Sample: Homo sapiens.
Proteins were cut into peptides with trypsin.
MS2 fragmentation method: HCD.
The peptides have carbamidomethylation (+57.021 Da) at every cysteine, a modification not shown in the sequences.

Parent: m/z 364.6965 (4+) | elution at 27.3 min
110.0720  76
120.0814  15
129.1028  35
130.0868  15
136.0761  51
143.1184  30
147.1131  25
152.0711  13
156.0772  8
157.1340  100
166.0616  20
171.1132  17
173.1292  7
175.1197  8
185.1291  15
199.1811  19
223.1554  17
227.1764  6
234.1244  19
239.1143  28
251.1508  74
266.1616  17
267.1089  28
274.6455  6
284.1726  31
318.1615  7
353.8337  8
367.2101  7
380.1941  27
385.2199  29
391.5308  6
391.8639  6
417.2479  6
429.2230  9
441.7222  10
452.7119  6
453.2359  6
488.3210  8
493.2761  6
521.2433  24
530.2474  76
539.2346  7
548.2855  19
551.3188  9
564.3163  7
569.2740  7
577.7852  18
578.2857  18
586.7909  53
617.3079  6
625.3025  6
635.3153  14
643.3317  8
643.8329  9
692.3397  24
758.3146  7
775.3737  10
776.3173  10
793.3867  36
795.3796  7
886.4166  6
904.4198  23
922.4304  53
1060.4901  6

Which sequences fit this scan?
VAILHETGSYTHK [0.99]

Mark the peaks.
internal AI-CO (157.1340), imm H (110.0720), y9++ (530.2474), internal LH (251.1508), y8 (922.4304), imm Y (136.0761), y7 (793.3867), y1-H2O (129.1028), y2 (284.1726), a2 (143.1184), y3 (385.2199), internal TH (239.1143), internal HE (267.1089), internal LHE (380.1941), y1 (147.1131), y9-H2O++ (521.2433), y6 (692.3397), y8-H2O (904.4198), y4 (548.2855), internal IL-CO (199.1811), internal LH-CO (223.1554), y2-H2O (266.1616), b2 (171.1132), y1-NH3 (130.0868), internal AI (185.1291), y5 (635.3153), y7-H2O (775.3737), y11+++ (429.2230), y11++ iso1 (643.8329), y9+++ (353.8337), y11++ (643.3317), y5++ (318.1615), y3-H2O (367.2101), internal IL (227.1764), y10+++ iso1 (391.8639), y4++ (274.6455), y8-H2O++ (452.7119), y5-H2O (617.3079), y10+++ (391.5308), internal ILHE (493.2761)

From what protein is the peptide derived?
DNA excision repair protein ERCC-6 (ERCC6, Q03468), residues 594 to 606.

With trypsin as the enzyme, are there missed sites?
None were missed.

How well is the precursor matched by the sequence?
theoretical_mz=364.6952; error=+3.5 ppm.

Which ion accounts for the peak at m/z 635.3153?
It is y5 at m/z 635.3153: the last 5 residues (SYTHK), charge 1+.